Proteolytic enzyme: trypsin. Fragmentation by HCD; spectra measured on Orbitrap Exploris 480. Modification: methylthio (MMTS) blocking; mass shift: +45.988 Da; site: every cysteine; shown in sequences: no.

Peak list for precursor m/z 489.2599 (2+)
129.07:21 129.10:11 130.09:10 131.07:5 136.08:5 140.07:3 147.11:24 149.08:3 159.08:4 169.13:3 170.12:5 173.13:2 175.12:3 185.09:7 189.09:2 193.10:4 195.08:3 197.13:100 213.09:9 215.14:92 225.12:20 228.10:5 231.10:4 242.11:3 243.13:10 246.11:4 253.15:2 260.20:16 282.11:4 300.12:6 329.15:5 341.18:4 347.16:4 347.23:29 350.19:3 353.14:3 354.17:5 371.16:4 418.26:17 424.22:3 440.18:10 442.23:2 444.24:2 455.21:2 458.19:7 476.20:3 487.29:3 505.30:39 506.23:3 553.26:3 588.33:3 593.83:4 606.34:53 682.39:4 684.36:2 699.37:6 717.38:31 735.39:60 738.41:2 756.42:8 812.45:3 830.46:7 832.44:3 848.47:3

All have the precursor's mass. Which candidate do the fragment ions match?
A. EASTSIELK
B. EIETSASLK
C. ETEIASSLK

It's B: EIETSASLK.

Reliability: secure
Annotation:
129.10,y1-18
130.09,y1-17
147.11,y1
159.08,int. SA
189.09,int. TS
213.09,int. ET-18
215.14,a2
225.12,b2-18
228.10,int. SAS-18
231.10,int. ET
243.13,b2
246.11,int. SAS
253.15,y5(2+)
260.20,y2
347.16,int. TSAS
347.23,y3
354.17,b3-18
418.26,y4
455.21,b4-18
487.29,y5-18
505.30,y5
588.33,y6-18
606.34,y6
717.38,y7-18
735.39,y7
830.46,y8-18
848.47,y8